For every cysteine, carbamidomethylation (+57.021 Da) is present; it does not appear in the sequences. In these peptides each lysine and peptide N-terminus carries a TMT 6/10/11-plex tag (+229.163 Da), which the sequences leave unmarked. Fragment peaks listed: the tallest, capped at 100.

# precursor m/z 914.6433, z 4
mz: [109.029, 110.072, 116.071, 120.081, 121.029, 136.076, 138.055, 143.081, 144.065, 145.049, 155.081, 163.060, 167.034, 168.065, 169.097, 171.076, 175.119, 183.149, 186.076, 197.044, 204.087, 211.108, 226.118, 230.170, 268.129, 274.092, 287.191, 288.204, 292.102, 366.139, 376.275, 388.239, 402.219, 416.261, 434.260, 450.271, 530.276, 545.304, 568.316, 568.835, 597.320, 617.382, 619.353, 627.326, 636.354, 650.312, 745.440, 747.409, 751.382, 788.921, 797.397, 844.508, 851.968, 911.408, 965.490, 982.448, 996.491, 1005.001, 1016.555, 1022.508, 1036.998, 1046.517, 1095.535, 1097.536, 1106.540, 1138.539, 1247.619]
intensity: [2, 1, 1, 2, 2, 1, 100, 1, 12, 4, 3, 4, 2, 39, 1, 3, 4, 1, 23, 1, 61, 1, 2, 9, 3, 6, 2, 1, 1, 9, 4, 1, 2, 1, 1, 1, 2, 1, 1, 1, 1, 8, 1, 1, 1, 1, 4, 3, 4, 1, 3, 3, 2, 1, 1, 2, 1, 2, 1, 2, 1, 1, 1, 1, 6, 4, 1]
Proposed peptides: {"GTFTDCALANM(ox)TEQIR plus an N-glycan near 1582 Da; its composition is open, taking the precursor as the M+1 isotope peak": "high"}
Identified fragments: 120.081 Imm-F | 138.055 oxonium HexNAc fragment | 144.065 oxonium HexNAc fragment | 168.065 oxonium HexNAc-2H2O | 175.119 y1 | 186.076 oxonium HexNAc-H2O | 204.087 oxonium HexNAc | 230.170 whole tag | 287.191 b1 | 288.204 y2 | 366.139 oxonium HexHexNAc | 388.239 b2 | 416.261 y3 | 545.304 y4 | 636.354 b4 | 751.382 b5 | 911.408 b6 | 982.448 b7 | 1036.998 Y0^2+ | 1095.535 b8 | 1138.539 Y1^2+

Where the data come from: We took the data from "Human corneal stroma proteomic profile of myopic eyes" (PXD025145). Sample species: Homo sapiens. Conditions of this sample: run type: fraction series; material: corneal stroma tissue (surgical lenticule); clinical group: myopia; tmt channels: low myopia (3 pools) and high myopia (3 pools); fraction: fraction 5. Digest: trypsin. Mass spectrometer Q Exactive, fragmentation HCD.